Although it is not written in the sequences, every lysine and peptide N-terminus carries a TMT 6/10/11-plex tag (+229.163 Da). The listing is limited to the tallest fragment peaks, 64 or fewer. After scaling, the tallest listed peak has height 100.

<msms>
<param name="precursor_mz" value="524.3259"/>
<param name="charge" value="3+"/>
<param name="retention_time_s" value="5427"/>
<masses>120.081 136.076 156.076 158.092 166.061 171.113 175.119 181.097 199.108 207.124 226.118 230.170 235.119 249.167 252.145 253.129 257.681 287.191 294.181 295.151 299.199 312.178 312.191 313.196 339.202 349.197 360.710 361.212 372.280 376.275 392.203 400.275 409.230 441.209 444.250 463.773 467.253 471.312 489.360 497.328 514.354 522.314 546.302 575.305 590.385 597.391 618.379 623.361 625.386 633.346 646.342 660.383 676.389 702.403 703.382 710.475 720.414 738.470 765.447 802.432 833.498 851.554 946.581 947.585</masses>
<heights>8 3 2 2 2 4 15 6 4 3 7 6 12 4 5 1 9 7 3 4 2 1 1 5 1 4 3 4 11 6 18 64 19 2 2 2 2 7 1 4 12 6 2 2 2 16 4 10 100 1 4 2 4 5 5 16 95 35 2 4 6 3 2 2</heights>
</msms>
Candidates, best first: {"GLPQIIPTLPHR": "confident"}
Mods: only the fixed ones; Elemental formula: C70[13C]4H124N19[15N]O17; Calculated mass: 1569.9558 Da; Mass error: +0.1 ppm; Matched intensity: 82%; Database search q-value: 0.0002; Organism: Drosophila melanogaster; Observed mass: 1569.956 Da; Stretches of unproven order: none
Ion assignments: y1-NH3 = 158.092 | internal PT-CO = 171.113 | y1 = 175.119 | internal PT-H2O = 181.097 | internal PT = 199.108 | internal PH-CO = 207.124 | internal PQ = 226.118 | tag ion = 230.170 | internal PH = 235.119 | b1 = 287.191 | internal IPT-H2O = 294.181 | y2-NH3 = 295.151 | y2 = 312.178 | internal IPT = 312.191 | internal LPQ = 339.202 | y6++ = 360.710 | a2 = 372.280 | y3-NH3 = 392.203 | b2 = 400.275 | y3 = 409.230 | b3 = 497.328 | y4 = 522.314 | internal PTLPH = 546.302 | a4 = 597.391 | y5 = 623.361 | b4 = 625.386 | y6-H2O = 702.403 | y6-NH3 = 703.382 | a5 = 710.475 | y6 = 720.414 | b5 = 738.470 | y7 = 833.498 | b6 = 851.554 | y8 = 946.581

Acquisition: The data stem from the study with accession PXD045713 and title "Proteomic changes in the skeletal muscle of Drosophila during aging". The analysed material came from Drosophila melanogaster. Recorded for this sample: run type: fraction series; strain: w1118; material: thorax (skeletal muscle), male; mixed conditions: age 1 week and 8 weeks; fraction: 10. The enzyme used for digestion was trypsin. Run on Orbitrap Fusion, fragmented with HCD.